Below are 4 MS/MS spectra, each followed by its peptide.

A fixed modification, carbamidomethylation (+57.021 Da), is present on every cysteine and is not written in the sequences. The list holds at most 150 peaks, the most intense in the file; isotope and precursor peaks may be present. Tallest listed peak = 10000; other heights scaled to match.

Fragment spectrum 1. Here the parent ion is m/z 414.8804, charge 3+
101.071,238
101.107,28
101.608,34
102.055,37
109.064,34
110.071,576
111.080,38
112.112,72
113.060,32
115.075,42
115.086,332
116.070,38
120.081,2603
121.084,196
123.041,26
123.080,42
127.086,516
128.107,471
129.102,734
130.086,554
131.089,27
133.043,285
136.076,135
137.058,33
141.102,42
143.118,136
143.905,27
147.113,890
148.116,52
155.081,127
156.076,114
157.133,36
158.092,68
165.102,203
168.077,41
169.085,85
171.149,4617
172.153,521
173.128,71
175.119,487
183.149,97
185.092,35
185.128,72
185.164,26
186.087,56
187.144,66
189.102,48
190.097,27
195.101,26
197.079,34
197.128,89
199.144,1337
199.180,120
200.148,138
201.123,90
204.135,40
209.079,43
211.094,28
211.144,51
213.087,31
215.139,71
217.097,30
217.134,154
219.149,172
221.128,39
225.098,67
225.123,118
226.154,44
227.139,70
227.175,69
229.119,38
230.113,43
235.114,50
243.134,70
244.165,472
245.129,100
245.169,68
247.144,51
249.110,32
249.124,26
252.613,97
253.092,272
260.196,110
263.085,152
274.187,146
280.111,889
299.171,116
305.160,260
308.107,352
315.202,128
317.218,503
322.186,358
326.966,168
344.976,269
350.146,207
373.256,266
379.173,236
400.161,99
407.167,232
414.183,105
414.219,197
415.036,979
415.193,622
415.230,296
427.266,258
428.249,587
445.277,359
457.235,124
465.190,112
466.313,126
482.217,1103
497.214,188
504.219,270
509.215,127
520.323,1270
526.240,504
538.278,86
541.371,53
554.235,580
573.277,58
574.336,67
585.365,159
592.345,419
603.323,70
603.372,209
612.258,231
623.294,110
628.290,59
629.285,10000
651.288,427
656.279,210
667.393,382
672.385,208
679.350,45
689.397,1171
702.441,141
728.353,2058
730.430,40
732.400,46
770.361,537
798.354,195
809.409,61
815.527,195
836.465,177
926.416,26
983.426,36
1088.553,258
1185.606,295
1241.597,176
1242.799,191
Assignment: GPDHFPFQGIK (prob. 0.99)
Calculated mass: 1241.6193 Da
Backbone bonds with an ion: 9 of 10
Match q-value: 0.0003
Peak identities: 101.07 imm(Q); 101.11 imm(K); 110.07 imm(H); 120.08 imm(F); 121.08 imm(F) iso1; 127.09 a(2); 129.10 y(1)-H2O; 130.09 y(1)-NH3; 131.09 y(1)-NH3 iso1; 147.11 y(1); 148.12 y(1) iso1; 155.08 b(2); 260.20 y(2); 299.17 internal-QGI; 317.22 y(3); 350.15 internal-PDH; 379.17 a(4); 400.16 internal-DHF; 407.17 b(4); 427.27 y(4)-H2O; 428.25 y(4)-NH3; 445.28 y(4); 497.21 internal-PDHF; 526.24 a(5); 554.24 b(5); 592.35 y(5); 623.29 a(6); 651.29 b(6); 689.40 y(6); 770.36 a(7); 798.35 b(7); 836.47 y(7); 926.42 b(8); 983.43 b(9); 1088.55 y(9); 1185.61 y(10)

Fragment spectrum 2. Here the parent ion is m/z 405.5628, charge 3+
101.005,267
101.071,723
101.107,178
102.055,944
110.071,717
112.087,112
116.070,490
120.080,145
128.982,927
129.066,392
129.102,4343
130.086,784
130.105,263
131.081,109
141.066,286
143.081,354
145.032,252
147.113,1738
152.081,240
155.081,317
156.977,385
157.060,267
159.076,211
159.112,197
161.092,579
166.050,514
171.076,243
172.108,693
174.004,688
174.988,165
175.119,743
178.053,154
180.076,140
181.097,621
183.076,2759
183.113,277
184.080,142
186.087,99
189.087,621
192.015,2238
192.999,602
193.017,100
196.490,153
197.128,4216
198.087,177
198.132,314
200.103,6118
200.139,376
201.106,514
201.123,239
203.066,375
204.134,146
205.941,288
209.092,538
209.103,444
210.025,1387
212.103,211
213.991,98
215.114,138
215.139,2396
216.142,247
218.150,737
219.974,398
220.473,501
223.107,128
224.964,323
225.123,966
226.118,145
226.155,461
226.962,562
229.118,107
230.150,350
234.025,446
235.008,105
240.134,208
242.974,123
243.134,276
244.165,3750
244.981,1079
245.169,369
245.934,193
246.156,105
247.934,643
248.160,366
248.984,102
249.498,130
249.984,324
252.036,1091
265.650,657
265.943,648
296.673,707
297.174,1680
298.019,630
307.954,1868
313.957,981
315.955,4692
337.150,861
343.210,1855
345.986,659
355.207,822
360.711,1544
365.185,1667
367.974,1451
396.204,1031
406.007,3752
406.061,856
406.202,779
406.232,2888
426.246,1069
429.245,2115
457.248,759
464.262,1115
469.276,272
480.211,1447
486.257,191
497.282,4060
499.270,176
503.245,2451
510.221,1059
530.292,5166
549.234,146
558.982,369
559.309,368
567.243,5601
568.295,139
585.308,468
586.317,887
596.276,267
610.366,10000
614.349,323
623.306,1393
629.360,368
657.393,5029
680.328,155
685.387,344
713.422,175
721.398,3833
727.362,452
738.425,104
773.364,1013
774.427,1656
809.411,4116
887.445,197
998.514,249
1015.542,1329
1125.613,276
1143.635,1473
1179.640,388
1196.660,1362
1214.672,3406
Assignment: AKKEEVTGQPK (prob. 0.90)
Calculated mass: 1213.6667 Da
Backbone bonds with an ion: 8 of 10
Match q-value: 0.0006
Peak identities: 101.07 imm(Q); 101.11 imm(K); 102.06 imm(E); 129.10 y(1)-H2O; 130.09 y(1)-NH3; 130.11 y(1)-H2O iso1; 147.11 y(1); 183.11 b(2)-NH3; 200.14 b(2); 226.16 y(2)-H2O; 244.17 y(2); 245.17 y(2) iso1; 265.65 y(5)++; 429.25 y(4); 486.26 b(9)++; 499.27 y(9)-H2O++; 530.29 y(5); 586.32 b(5); 629.36 y(6); 657.39 a(6); 685.39 b(6); 887.45 y(8); 998.51 y(9)-NH3; 1015.54 y(9); 1143.64 y(10); 1214.67 parent

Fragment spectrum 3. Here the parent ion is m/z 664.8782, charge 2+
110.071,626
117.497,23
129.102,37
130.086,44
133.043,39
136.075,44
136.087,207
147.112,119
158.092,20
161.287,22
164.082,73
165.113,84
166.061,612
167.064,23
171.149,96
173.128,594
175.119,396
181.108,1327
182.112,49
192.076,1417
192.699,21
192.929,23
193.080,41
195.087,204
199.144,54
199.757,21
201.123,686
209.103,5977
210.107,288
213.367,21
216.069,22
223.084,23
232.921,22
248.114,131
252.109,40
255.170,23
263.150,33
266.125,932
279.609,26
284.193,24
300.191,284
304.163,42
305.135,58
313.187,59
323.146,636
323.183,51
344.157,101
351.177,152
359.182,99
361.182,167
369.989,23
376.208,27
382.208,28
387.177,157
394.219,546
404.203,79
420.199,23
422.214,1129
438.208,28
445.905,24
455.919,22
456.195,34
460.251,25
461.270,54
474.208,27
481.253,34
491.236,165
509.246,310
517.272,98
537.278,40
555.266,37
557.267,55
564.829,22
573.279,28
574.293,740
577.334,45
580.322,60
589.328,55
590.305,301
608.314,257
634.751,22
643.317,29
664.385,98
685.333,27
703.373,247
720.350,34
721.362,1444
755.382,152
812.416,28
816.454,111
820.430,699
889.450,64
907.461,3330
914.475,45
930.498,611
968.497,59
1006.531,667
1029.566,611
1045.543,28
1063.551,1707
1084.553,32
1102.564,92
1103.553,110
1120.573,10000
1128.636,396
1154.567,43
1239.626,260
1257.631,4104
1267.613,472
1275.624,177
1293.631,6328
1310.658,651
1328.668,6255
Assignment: TVVVNLNQGSAVK (prob. 0.90)
Calculated mass: 1327.7460 Da
Backbone bonds with an ion: 8 of 12
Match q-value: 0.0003
Peak identities: 129.10 y(1)-H2O; 130.09 y(1)-NH3; 147.11 y(1); 173.13 a(2); 201.12 b(2); 300.19 b(3); 461.27 y(5); 589.33 y(6); 703.37 y(7); 816.45 y(8); 930.50 y(9); 1029.57 y(10); 1128.64 y(11)

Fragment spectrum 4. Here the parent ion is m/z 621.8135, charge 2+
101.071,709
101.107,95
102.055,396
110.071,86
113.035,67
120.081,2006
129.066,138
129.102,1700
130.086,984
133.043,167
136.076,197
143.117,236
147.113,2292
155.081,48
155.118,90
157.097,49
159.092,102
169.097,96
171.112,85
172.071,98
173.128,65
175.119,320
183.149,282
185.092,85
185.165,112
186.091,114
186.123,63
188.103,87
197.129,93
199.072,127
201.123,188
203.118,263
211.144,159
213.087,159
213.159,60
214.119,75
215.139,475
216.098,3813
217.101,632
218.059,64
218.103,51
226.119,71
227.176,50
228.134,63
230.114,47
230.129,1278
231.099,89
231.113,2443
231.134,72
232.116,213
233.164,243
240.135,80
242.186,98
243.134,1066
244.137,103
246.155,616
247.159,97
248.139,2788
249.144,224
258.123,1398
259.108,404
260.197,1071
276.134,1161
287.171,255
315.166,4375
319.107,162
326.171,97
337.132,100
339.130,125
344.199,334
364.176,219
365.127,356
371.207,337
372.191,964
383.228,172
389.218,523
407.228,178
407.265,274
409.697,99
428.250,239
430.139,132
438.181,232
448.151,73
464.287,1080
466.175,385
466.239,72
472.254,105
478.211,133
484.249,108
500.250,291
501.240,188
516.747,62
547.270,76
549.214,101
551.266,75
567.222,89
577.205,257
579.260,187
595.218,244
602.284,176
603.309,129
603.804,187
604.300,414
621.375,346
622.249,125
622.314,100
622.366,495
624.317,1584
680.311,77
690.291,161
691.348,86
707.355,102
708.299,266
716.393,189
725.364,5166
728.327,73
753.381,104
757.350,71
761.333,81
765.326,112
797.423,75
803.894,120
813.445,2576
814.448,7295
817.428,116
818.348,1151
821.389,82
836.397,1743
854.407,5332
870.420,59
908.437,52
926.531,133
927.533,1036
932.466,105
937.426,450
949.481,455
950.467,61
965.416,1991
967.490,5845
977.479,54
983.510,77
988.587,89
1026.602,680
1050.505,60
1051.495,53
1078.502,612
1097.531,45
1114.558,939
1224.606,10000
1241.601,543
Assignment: QFLETCGFIK (prob. 0.99)
Calculated mass: 1241.6114 Da
Backbone bonds with an ion: 9 of 9
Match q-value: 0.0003
Peak identities: 101.07 a(1); 101.11 imm(K); 102.06 imm(E); 120.08 imm(F); 129.10 y(1)-H2O; 130.09 y(1)-NH3; 133.04 imm(C(cam)); 147.11 y(1); 213.09 internal-ET-H2O; 215.14 internal-LE-CO; 218.06 internal-CG; 231.10 internal-ET; 242.19 y(2)-H2O; 243.13 internal-LE; 244.14 internal-LE iso1; 248.14 a(2); 249.14 a(2) iso1; 258.12 b(2)-H2O; 259.11 b(2)-NH3; 260.20 y(2); 276.13 b(2); 319.11 internal-TCG; 365.13 internal-CGF; 371.21 b(3)-H2O; 372.19 b(3)-NH3; 389.22 b(3); 407.27 y(3); 448.15 internal-ETCG; 464.29 y(4); 466.18 internal-TCGF; 478.21 internal-CGFI; 484.25 y(8)++; 500.25 b(4)-H2O; 602.28 b(5)-NH3; 624.32 y(5); 707.36 y(6)-H2O; 725.36 y(6); 761.33 b(6)-H2O; 818.35 b(7)-H2O; 836.40 y(7)-H2O; 854.41 y(7); 949.48 y(8)-H2O; 950.47 y(8)-NH3; 965.42 b(8)-H2O; 967.49 y(8); 1078.50 b(9)-H2O; 1097.53 y(9)-NH3; 1114.56 y(9)

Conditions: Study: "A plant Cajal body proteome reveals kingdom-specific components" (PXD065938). Sample species: Nicotiana benthamiana. The proteins had been digested by trypsin. The peak lists were processed by MaxQuant, which moves fragments of known charge to their 1+ m/z.